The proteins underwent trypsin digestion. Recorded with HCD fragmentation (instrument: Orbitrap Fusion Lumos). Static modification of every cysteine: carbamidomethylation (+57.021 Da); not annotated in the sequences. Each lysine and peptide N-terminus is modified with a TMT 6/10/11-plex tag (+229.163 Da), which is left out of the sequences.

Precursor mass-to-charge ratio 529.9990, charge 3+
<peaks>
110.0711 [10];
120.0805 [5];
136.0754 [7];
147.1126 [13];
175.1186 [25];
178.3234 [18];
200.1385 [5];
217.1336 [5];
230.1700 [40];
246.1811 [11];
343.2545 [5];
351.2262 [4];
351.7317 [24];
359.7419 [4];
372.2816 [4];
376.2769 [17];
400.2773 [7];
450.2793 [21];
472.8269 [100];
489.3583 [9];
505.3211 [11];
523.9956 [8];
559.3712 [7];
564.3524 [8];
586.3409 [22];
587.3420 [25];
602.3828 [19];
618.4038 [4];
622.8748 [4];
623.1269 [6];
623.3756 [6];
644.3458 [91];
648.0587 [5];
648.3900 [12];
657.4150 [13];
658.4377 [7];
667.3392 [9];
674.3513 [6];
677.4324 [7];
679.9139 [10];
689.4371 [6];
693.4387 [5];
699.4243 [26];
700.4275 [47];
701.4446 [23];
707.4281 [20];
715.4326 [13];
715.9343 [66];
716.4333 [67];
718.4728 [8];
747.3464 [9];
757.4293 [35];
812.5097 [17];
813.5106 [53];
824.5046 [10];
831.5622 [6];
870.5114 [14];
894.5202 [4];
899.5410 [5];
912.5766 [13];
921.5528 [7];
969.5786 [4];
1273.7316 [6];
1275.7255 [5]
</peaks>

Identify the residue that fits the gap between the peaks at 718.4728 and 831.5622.
The gap is 113.0894, which matches leucine or isoleucine (L/I), residue mass 113.0841.

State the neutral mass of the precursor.
First m/z − 1.00728, then × 3: 1586.975 Da.

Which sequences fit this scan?
GIEDIIVSKR (confidence 98%)

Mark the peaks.
175.1186 = y1, 230.1700 = whole tag, 351.2262 = y4-NH3 2+, 359.7419 = y4 2+, 372.2816 = a2, 400.2773 = b2, 472.8269 = y6 2+, 523.9956 = parent-H2O 3+, 586.3409 = y8-NH3 2+, 602.3828 = y3-NH3, 644.3458 = b4, 701.4446 = y4-NH3, 718.4728 = y4, 757.4293 = b5, 831.5622 = y5, 870.5114 = b6, 969.5786 = b7